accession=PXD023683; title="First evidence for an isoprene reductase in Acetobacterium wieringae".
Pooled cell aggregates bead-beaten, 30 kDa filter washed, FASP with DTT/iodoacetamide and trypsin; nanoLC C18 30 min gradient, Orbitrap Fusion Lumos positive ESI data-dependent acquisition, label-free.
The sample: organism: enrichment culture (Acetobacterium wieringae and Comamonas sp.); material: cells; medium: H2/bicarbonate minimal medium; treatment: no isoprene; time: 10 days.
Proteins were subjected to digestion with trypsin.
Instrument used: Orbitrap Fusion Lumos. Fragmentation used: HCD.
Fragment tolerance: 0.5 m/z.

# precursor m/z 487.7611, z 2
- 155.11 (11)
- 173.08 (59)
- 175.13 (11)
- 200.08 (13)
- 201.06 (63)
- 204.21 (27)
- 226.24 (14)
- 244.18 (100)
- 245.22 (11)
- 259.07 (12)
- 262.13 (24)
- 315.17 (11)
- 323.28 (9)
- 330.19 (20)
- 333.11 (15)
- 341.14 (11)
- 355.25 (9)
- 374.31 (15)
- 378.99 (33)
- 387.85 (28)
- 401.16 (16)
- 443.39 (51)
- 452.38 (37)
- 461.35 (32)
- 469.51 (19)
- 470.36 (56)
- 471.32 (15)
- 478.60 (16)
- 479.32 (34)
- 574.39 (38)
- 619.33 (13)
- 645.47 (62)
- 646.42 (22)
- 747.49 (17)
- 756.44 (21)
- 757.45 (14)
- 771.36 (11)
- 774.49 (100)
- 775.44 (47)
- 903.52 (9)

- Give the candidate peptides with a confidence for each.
  AEEALKEGK [near certain, 99%]

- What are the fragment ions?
  * 204.21 = y2
* 333.11 = y3
* 461.35 = y4
* 574.39 = y5
* 645.47 = y6
* 323.28 = y6²⁺
* 774.49 = y7
* 387.85 = y7²⁺
* 903.52 = y8
* 452.38 = y8²⁺
* 201.06 = b2
* 330.19 = b3
* 401.16 = b4
* 771.36 = b7
* 315.17 = y3-H2O
* 756.44 = y7-H2O
* 173.08 = a2
* 646.42 = y6 isotope
* 775.44 = y7 isotope

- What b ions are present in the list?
  b2, b3, b4 and b7.